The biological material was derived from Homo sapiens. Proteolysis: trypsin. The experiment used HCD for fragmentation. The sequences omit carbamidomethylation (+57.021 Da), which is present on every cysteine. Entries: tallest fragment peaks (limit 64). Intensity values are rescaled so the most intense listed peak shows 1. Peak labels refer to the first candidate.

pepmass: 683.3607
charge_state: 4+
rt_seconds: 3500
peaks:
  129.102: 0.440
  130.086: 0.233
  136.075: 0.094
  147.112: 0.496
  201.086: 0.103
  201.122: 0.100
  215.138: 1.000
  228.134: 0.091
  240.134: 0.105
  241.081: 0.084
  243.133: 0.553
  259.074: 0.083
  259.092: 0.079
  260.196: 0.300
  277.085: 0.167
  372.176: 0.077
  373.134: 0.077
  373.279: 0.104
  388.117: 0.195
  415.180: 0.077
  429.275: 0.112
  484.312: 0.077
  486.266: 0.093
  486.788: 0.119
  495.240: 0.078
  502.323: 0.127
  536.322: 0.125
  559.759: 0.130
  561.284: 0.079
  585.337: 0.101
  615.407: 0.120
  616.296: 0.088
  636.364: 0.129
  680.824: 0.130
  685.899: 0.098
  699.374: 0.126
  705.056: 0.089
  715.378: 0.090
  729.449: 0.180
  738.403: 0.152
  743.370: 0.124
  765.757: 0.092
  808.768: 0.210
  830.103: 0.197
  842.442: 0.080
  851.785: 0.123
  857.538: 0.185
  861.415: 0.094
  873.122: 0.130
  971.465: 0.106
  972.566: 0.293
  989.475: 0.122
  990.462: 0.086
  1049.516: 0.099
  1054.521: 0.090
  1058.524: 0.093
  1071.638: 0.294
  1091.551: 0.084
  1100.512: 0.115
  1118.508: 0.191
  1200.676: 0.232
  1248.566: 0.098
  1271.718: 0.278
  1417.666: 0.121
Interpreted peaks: 129.10 y1-H2O, 130.09 y1-NH3, 147.11 y1, 201.09 int. AE, 201.12 int. VT, 215.14 a2, 228.13 int. NI, 241.08 int. EE-H2O, 243.13 b2, 259.07 int. EM[Oxidation]-H2O, 259.09 int. EE, 260.20 y2, 277.09 int. EM[Oxidation], 372.18 b3, 373.13 int. DQE, 373.28 y3, 415.18 int. AEVD, 429.28 y7^2+, 484.31 y4-H2O, 486.27 int. TRLD, 486.79 y8^2+, 502.32 y4, 536.32 y9^2+, 615.41 y5, 616.30 b10^2+, 636.36 y11^2+, 680.82 b11^2+, 685.90 y12^2+, 705.06 y18^3+, 729.45 y6, 830.10 y21^3+, 857.54 y7, 873.12 y22^3+, 972.57 y8, 1049.52 b18-H2O^2+, 1058.52 b18^2+, 1071.64 y9, 1200.68 y10, 1271.72 y11
Call: LEEM[Oxidation]VTRLDQEVAEVDKNIELLK
Certainty: 0.99
PTMs: oxidation on M4
Precursor error: -0.7 ppm
Share of listed intensity explained: 72%
Neutral mass: 2729.414 Da